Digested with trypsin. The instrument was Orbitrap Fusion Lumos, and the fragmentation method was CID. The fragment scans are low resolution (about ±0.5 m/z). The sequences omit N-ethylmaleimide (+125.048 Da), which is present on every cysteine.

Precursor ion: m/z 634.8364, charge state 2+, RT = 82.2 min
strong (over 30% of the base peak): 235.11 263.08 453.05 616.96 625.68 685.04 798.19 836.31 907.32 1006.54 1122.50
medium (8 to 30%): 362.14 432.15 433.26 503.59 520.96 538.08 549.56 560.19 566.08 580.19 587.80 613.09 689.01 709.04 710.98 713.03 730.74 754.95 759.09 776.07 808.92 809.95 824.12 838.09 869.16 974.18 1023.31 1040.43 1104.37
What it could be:
1) YVVAFEQWVK	99%
Modified residues: none
Molecular formula: C63H89N13O15
Calculated monoisotopic mass: 1267.6601 Da
Share of listed intensity explained: 49%
Precursor neutral mass: 1267.658 Da
Order not shown by the fragments: Y1-V2
Peak assignments: y3+ +WVK at 432.15; y4+ +Q at 560.19; y6+ +FE at 836.31; y7+ +A at 907.32; y8+ +V at 1006.54; y8++ at 503.59; b2+ +YV at 263.08; b3+ +V at 362.14; b5+ +AF at 580.19; b8+ +EQW at 1023.31; b9+ +V at 1122.50; b9-H2O+ at 1104.37; a2+ at 235.11; precursor-H2O++ at 625.68